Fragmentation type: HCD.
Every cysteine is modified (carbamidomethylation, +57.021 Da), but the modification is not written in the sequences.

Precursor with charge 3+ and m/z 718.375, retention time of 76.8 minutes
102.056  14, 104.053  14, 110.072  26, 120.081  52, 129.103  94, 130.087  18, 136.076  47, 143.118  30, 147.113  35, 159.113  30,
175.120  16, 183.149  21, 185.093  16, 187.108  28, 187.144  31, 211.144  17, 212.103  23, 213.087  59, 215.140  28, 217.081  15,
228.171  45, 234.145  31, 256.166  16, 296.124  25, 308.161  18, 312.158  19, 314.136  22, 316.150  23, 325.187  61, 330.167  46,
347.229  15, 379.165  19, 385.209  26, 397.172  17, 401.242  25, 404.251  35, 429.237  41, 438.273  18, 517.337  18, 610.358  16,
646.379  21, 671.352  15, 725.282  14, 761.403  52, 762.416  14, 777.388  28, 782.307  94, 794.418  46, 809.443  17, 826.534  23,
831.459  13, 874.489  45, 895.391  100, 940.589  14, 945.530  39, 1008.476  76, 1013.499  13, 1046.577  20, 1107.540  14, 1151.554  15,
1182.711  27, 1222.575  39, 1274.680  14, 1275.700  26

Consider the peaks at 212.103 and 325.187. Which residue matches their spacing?
The gap is 113.084, which matches leucine or isoleucine (L/I), residue mass 113.084.

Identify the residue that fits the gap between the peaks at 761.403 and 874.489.
Observed difference: 113.086. Matching residue: leucine or isoleucine (L/I). Residue mass: 113.084.

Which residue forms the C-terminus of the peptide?
It is lysine (K).

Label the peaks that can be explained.
y1 +K 147.113, y2 +S 234.145, y3 +L 347.229, y4 +G 404.251, y5 +L 517.337, y6 +E 646.379, y7 +D 761.403, y8 +L 874.489, y9 +A 945.530, y10 +T 1046.577, b2 +NP 212.103, b3 +I 325.187, b4 +I 438.273, b9 794.418, b12 +PDT 1107.540, y1-H2O 129.103, y1-NH3 130.087, y8-NH3^2+ 429.237, y13-H2O^2+ 671.352, b3-NH3 308.161, b9-NH3 777.388, internal PDT-H2O 296.124, internal PDT 314.136, imm(E) 102.056

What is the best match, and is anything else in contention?
NPIIGNGGAPDTTALDELGLSK (0.99)

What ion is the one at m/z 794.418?
Assignment for m/z 794.418: b9, i.e. the first 9 residues (NPIIGNGGA), charge 1+.